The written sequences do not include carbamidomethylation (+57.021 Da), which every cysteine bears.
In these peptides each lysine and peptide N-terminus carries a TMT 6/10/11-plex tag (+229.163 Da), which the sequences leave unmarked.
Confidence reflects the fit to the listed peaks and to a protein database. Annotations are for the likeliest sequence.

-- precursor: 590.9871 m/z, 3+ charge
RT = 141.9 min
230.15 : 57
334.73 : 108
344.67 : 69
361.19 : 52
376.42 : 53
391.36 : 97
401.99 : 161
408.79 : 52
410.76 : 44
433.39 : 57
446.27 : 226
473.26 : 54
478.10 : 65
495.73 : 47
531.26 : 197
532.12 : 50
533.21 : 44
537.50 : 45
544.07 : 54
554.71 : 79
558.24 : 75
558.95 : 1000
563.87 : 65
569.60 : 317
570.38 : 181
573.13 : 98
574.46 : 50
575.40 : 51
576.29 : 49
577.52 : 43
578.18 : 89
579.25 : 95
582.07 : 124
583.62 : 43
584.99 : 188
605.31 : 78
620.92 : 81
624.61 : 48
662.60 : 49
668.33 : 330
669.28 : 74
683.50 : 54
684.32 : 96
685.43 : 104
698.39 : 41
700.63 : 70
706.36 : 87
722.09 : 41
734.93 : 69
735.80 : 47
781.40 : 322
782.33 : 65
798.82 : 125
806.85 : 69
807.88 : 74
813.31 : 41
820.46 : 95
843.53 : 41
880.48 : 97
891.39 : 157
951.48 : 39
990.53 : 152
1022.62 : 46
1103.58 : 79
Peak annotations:
ion	m/z
y5++	334.73
b1	361.19
y6++	391.36
b6++	446.27
b7++	495.73
y4	531.26
y4 iso1	532.12
precursor-H2O+++	584.99
b3	605.31
b9++	620.92
y5	668.33
y5 iso1	669.28
b10++	685.43
b4	706.36
b11++	734.93
y6	781.40
y6 iso1	782.33
b12++	798.82
b5	820.46
y7	880.48
b6	891.39
y8	951.48
b7	990.53
b8	1103.58
Putative peptide: MPFTNAVIHEVQR, 0.99
Formula: C76[13C]4H128N21[15N]O21S
Monoisotopic mass: 1769.9450 Da
Mass error: -3.1 ppm
Bond coverage: 11 of 12
Precursor neutral mass: 1769.939 Da
Stretches of unproven order: P2-F3

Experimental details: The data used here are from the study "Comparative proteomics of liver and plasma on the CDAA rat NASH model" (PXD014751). Sample: Rattus norvegicus. Sample conditions: strain: Han Wistar (RjHan:WI); time: 12 weeks on diet; diet: CDAA and CSAA animals mixed in one TMT plex. Digestion enzyme: trypsin. Note that the data were acquired on Orbitrap Fusion Lumos with CID fragmentation. MS2 resolution: low (0.5 m/z tolerance).